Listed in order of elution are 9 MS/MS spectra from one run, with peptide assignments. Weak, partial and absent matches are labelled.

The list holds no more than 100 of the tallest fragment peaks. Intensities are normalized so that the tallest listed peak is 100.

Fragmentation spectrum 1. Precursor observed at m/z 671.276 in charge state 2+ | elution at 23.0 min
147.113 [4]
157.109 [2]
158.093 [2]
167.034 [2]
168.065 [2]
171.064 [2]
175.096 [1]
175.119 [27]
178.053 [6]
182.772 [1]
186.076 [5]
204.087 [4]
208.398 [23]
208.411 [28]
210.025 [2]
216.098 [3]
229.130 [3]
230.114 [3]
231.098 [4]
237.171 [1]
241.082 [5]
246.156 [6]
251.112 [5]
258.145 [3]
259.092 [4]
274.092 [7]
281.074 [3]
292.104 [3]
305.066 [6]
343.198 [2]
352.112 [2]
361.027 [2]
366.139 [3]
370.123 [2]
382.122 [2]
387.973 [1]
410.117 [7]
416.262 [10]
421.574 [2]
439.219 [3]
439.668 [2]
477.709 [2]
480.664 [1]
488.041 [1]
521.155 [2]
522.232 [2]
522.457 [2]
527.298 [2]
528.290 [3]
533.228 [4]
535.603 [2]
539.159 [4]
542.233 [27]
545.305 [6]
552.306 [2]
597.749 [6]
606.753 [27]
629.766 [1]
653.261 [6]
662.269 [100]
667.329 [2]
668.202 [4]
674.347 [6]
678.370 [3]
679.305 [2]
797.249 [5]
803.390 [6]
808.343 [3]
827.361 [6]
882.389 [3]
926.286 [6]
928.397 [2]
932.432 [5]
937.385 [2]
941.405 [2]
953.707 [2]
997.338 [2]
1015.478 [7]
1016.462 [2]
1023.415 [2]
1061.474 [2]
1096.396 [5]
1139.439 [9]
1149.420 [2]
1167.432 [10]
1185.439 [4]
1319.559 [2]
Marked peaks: 157.109 (y1-18), 158.093 (y1-17), 175.119 (y1), 229.130 (y2-17), 231.098 (internal EE-28), 241.082 (internal EE-18), 246.156 (y2), 259.092 (internal EE), 281.074 (b2), 382.122 (a3), 410.117 (b3), 416.262 (y4), 522.232 (y9-18(2+)), 527.298 (y5-18), 539.159 (b4), 545.305 (y5), 662.269 (prec-18(2+)), 668.202 (b5), 674.347 (y6), 797.249 (b6), 803.390 (y7), 926.286 (b7), 932.432 (y8), 1061.474 (y9), 1096.396 (b9), 1139.439 (a10), 1149.420 (b10-18), 1167.432 (b10)
Suggested sequence: EEEEEEEAVAR + a sodium ion in place of a proton (+21.982 Da) (site open), 0.90

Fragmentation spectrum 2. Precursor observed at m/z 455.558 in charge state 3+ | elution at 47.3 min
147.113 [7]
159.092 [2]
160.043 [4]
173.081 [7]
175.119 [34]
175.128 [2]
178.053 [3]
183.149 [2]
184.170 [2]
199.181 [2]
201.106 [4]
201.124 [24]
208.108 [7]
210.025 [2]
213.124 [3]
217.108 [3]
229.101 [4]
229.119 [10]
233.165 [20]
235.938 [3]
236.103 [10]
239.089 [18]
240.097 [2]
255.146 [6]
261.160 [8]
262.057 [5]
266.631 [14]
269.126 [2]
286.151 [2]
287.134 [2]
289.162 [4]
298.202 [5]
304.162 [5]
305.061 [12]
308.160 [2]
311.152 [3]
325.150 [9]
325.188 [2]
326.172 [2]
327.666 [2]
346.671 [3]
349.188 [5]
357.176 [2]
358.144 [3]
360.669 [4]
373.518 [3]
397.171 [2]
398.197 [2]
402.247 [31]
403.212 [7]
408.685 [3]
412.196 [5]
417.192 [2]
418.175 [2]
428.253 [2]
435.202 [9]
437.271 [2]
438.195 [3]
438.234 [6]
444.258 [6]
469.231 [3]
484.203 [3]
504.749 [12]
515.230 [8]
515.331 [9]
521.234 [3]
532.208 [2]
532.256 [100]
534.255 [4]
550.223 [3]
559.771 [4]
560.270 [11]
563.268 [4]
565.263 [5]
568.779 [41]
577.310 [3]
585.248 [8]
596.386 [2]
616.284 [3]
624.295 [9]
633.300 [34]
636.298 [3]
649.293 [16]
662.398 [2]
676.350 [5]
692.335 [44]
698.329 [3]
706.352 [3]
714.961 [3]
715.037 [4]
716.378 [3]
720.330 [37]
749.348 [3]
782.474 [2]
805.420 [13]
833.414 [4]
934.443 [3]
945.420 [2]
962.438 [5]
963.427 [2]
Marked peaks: nothing assigned
Suggested sequence: not identified

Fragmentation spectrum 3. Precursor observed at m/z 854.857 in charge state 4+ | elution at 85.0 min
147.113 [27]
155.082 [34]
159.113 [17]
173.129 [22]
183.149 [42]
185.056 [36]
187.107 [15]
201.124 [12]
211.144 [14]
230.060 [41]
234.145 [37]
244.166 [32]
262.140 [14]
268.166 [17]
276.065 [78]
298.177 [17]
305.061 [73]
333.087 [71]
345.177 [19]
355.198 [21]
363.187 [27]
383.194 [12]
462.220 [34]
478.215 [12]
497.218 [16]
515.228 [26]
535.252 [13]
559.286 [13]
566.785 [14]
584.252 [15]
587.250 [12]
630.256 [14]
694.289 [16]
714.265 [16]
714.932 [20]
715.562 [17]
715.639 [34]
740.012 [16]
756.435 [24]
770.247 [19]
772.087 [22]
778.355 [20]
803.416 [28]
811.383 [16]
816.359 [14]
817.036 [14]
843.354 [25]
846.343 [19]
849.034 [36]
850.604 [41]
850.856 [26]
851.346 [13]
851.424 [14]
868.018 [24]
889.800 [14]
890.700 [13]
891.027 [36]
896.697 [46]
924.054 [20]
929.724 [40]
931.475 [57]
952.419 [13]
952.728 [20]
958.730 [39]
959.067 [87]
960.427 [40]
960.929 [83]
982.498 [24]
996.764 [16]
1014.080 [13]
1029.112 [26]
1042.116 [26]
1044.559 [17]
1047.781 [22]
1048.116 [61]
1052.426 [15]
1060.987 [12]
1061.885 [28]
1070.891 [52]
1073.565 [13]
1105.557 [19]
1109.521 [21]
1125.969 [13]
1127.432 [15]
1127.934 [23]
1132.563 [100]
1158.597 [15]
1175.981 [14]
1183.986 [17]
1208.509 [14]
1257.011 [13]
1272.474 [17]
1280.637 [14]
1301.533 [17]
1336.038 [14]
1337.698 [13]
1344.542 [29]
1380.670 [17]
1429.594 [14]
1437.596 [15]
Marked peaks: 147.113 (y1), 234.145 (y2), 268.166 (internal GPL), 276.065 (b2), 298.177 (internal PLS), 333.087 (b3), 345.177 (y3-18), 355.198 (internal GPLS), 363.187 (y3), 383.194 (internal DGPL), 478.215 (y4), 630.256 (b6), 694.289 (y6), 714.265 (y18(3+)), 816.359 (b8), 850.604 (prec-17(4+)), 850.856 (prec-17(4+)+i), 896.697 (y23(3+)), 929.724 (y24(3+)), 958.730 (y25(3+)), 959.067 (y25(3+)+i), 1047.781 (y28(3+)), 1048.116 (y28(3+)+i), 1061.885 (y18-18(2+)), 1070.891 (y18(2+)), 1127.432 (y19(2+)), 1127.934 (y19(2+)+i), 1183.986 (y20(2+)), 1336.038 (y23-17(2+)), 1344.542 (y23(2+)), 1437.596 (y25(2+))
Suggested sequence: C(cam)DGPLSVSSFILPHRPDNDESC(cam)NSSEDESK with a calcium ion in place of two protons (+37.947 Da) (unlocalised), 0.40; another sequence or form, 0.60

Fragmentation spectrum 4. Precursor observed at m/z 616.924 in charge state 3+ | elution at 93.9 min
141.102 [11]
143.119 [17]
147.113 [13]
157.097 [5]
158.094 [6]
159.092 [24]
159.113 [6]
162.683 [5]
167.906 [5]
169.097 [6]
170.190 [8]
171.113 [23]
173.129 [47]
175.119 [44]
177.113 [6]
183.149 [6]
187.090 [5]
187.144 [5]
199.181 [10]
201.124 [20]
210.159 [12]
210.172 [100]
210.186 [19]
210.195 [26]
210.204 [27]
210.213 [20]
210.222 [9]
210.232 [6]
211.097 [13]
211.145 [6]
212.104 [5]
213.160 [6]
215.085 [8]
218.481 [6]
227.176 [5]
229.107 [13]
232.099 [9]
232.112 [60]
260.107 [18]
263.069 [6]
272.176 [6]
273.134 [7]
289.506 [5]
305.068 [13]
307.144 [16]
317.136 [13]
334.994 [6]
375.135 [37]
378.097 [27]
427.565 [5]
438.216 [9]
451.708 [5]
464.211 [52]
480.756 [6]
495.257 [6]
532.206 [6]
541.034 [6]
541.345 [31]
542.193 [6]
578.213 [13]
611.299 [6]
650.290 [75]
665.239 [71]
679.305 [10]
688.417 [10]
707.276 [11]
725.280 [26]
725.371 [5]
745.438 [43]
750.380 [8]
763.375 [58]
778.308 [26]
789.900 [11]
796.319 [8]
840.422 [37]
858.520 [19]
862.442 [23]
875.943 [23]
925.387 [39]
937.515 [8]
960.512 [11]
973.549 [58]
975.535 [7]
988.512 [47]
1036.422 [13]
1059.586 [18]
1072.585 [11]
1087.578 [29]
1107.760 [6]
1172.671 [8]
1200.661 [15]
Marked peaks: 147.113 (y1), 173.129 (a2), 201.124 (b2), 307.144 (y2), 578.213 (b5), 665.239 (y5), 707.276 (b6-18), 725.280 (b6), 796.319 (b7), 925.387 (y7), 1036.422 (y8-17)
Suggested sequence: TVM(ox)DDFAQFLD(-h2o)TC(cam)C(cam)K, 0.50; TVM(ox)DDFAQFLDT(-h2o)C(cam)C(cam)K, 0.40
The peaks do not settle the modification site.

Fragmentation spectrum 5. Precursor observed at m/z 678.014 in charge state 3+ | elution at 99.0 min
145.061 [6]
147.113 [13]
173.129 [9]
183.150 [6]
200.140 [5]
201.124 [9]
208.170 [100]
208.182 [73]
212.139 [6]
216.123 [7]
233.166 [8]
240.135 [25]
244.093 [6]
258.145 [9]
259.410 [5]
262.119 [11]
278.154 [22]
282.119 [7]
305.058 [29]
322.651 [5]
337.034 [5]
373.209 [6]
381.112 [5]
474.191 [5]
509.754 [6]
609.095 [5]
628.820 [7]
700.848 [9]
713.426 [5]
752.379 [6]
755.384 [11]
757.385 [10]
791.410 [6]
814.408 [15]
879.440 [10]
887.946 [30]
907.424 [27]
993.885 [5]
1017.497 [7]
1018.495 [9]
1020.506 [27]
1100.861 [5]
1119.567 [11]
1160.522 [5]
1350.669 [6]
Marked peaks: 145.061 (b2), 147.113 (y1), 240.135 (b3-18), 258.145 (b3), 278.154 (y2), 282.119 (internal GSH), 628.820 (y11(2+)), 700.848 (y13(2+)), 757.385 (y14(2+)), 814.408 (y15(2+)), 879.440 (y16-17(2+)), 887.946 (y16(2+)), 907.424 (y8), 1020.506 (y9), 1119.567 (y10)
Suggested sequence: GSIFNLGSHVLSLEQGN(deam)MK, 0.90; GSIFNLGSHVLSLEQ(deam)GNMK, 0.05
The peaks do not settle the modification site.
Formula: C88H142N24O29S | Calculated monoisotopic mass: 2031.0095 Da | Backbone bonds with an ion: 11 of 18

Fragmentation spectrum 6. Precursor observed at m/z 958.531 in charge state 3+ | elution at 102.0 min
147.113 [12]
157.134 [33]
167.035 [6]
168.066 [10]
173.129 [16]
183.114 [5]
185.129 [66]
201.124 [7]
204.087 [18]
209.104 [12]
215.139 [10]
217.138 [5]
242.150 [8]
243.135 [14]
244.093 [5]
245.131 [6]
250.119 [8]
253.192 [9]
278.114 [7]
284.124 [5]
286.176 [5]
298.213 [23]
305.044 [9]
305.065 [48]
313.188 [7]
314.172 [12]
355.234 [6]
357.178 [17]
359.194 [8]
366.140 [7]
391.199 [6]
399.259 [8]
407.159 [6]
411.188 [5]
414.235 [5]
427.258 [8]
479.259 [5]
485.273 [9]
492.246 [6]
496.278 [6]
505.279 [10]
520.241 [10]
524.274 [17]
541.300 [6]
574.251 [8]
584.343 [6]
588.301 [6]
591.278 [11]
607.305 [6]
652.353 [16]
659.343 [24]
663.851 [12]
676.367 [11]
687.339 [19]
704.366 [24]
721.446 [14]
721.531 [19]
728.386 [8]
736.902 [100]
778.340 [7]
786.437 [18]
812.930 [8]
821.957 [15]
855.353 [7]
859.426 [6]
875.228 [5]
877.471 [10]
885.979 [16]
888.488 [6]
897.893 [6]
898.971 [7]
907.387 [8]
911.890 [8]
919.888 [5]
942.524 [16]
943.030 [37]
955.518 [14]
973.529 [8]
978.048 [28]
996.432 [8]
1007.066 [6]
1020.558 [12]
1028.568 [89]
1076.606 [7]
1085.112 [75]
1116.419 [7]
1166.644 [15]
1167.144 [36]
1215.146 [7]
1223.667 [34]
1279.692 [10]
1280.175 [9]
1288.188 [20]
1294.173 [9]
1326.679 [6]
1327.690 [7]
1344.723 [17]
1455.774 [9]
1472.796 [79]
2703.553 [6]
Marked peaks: 147.113 (y1), 157.134 (a2), 185.129 (b2), 215.139 (internal IT), 217.138 (internal ML-28), 242.150 (internal LQ), 243.135 (internal LE), 244.093 (internal EN), 245.131 (internal ML), 250.119 (internal NY-28), 278.114 (internal NY), 286.176 (internal ITA), 298.213 (b3), 313.188 (internal ALQ), 314.172 (internal ALE), 357.178 (internal LEN), 391.199 (internal NYI), 399.259 (a4), 407.159 (internal ENY), 414.235 (internal TALQ), 427.258 (b4), 492.246 (internal NYIT), 505.279 (y4), 520.241 (internal LENY), 524.274 (b5-17), 541.300 (b5), 652.353 (y5), 676.367 (a6), 687.339 (b6-17), 704.366 (b6), 728.386 (y12-17(2+)), 736.902 (y12(2+)), 786.437 (y13(2+)), 821.957 (y14(2+)), 877.471 (y15-17(2+)), 885.979 (y15(2+)), 888.488 (y7), 942.524 (y16(2+)), 943.030 (y16(2+)+i), 978.048 (y17(2+)), 1028.568 (y18(2+)), 1076.606 (y19-17(2+)), 1085.112 (y19(2+)), 1166.644 (y20(2+)), 1167.144 (y20(2+)+i), 1215.146 (y21-17(2+)), 1223.667 (y21(2+)), 1288.188 (y22(2+)), 1344.723 (y23(2+)), 1455.774 (y12-17), 1472.796 (y12)
Suggested sequence: LALENYITALQAVPPRPHHVFNMLK with an M+1 precursor, 0.99
Formula: C133H210N36O33S | Calculated monoisotopic mass: 2871.5582 Da | Backbone bonds with an ion: 16 of 24 | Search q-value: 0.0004

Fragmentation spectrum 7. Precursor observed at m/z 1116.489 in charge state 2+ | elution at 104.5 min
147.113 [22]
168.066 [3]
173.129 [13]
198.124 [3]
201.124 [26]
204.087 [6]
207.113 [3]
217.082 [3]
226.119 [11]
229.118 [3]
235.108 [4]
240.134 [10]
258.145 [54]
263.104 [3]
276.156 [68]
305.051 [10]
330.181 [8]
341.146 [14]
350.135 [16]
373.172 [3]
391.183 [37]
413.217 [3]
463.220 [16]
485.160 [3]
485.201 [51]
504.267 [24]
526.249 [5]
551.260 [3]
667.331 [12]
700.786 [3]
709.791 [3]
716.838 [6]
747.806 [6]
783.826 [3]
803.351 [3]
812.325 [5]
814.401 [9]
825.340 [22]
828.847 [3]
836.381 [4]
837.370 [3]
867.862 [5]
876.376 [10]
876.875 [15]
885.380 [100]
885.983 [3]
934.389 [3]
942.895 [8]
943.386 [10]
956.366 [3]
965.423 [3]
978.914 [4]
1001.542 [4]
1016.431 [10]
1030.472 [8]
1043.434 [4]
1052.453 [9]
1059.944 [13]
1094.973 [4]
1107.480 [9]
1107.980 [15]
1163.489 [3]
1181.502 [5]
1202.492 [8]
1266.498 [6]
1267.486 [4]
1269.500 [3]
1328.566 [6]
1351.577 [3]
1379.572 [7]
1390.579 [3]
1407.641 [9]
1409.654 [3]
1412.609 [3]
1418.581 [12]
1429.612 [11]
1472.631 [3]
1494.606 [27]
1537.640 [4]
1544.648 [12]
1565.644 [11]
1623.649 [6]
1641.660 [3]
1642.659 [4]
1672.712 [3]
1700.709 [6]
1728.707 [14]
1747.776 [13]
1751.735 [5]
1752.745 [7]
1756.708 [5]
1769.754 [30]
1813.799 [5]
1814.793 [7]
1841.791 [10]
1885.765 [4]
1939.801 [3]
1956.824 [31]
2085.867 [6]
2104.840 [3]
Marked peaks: 147.113 (y1), 173.129 (a2), 198.124 (internal PQ-28), 201.124 (b2), 207.113 (internal SF-28), 217.082 (internal DT), 226.119 (internal PQ), 229.118 (internal LD), 235.108 (internal SF), 258.145 (y2-18), 263.104 (internal FD), 276.156 (y2), 330.181 (b3-18), 341.146 (internal DPQ), 350.135 (internal SFD), 373.172 (y3-18), 391.183 (y3), 463.220 (b4), 504.267 (y4), 667.331 (y5), 803.351 (b7), 814.401 (y6), 876.376 (y14-18(2+)), 876.875 (y14-17(2+)), 885.380 (y14(2+)), 934.389 (y15-17(2+)), 942.895 (y15(2+)), 965.423 (y7), 1016.431 (y16(2+)), 1052.453 (y8), 1059.944 (y17(2+)), 1107.480 (prec-18(2+)), 1107.980 (prec-17(2+)), 1163.489 (b10-17), 1181.502 (y9), 1328.566 (y10), 1390.579 (a12), 1418.581 (b12), 1429.612 (y11), 1537.640 (a13), 1544.648 (y12), 1565.644 (b13), 1672.712 (y13), 1700.709 (a14), 1728.707 (b14), 1751.735 (y14-18), 1752.745 (y14-18+i), 1769.754 (y14), 1813.799 (a15), 1814.793 (a15+i), 1841.791 (b15), 1939.801 (b16-17), 1956.824 (b16), 2085.867 (b17)
Suggested sequence: ISFDPQDTFESEFYLDEK + a sodium ion in place of a proton (+21.982 Da) (site open), 0.90

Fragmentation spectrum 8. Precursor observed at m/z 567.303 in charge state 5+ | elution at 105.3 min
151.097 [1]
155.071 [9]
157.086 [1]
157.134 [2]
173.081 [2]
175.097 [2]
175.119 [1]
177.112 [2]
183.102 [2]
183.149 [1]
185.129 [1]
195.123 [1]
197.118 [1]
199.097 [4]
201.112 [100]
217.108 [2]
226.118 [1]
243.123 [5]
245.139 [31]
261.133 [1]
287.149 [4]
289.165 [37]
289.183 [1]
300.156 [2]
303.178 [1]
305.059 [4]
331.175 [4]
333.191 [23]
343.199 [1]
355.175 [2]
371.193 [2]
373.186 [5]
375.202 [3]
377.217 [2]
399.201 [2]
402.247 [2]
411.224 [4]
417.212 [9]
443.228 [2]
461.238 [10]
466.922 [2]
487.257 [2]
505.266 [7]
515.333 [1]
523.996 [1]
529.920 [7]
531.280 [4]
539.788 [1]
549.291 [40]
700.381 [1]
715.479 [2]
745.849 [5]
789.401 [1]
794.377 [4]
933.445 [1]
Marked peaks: 157.134 (a2), 185.129 (b2), 300.156 (b3), 303.178 (y5(2+)), 343.199 (a4), 371.193 (b4), 539.788 (y10(2+)), 789.401 (y7-18)
Suggested sequence: IADALASAAGHLDD(-h2o)LPGALSALSDLHAHK, 0.10; IADALASAAGHLD(-h2o)DLPGALSALSDLHAHK, 0.10; IADALASAAGHLDDLPGALSALSD(-h2o)LHAHK, 0.10; another sequence or form, 0.70
The peaks do not settle the modification site.

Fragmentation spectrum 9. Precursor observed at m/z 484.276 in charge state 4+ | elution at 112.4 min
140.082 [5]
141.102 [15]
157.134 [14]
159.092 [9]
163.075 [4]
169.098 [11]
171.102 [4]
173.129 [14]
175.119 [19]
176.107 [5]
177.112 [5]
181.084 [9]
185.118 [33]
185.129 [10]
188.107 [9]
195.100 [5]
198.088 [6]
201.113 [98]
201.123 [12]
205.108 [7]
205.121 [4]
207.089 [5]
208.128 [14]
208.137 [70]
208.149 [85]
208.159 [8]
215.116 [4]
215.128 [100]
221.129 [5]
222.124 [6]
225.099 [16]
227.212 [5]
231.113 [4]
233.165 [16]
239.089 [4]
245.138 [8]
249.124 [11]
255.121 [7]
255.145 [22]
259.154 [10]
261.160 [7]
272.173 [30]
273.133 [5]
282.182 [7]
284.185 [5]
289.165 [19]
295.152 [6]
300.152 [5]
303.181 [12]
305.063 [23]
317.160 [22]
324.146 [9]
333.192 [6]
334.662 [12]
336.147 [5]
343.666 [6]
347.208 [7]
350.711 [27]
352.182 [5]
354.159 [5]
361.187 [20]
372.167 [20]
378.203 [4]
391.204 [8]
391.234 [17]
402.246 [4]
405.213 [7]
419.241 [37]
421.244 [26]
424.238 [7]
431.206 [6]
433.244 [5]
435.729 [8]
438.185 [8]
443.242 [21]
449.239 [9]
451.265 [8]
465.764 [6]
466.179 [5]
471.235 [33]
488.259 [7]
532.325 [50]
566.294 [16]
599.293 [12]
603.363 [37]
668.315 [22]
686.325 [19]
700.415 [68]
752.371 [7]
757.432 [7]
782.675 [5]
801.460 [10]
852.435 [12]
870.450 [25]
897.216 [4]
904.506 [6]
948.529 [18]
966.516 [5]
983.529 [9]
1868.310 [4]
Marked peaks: 175.119 (y1), 207.089 (b2-18), 225.099 (b2), 255.145 (y2-17), 272.173 (y2), 282.182 (internal PAL), 300.152 (b5(2+)), 334.662 (b6-18(2+)), 343.666 (b6(2+)), 350.711 (y6(2+)), 354.159 (b3-18), 372.167 (b3), 391.204 (b7-18(2+)), 419.241 (y3), 433.244 (internal ALFT), 435.729 (b8(2+)), 443.242 (a4), 465.764 (y8-18(2+)), 471.235 (b4), 532.325 (y4), 599.293 (b5), 603.363 (y5), 668.315 (b6-18), 686.325 (b6), 700.415 (y6), 801.460 (y7), 852.435 (b8-18), 870.450 (b8), 948.529 (y8), 983.529 (b9)
Suggested sequence: HSFVQSLALFTPALFPR with an M+3 precursor, 0.90
Formula: C93H139N23O22 | Calculated monoisotopic mass: 1930.0465 Da | Backbone bonds with an ion: 14 of 16 | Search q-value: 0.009

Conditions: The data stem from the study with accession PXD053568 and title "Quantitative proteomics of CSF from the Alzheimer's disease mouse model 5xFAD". The sample was taken from Mus musculus. Experimental condition: material: cerebrospinal fluid. Protease used: trypsin. The peptide ions were fragmented by HCD; the mass spectrometer was Q Exactive HF.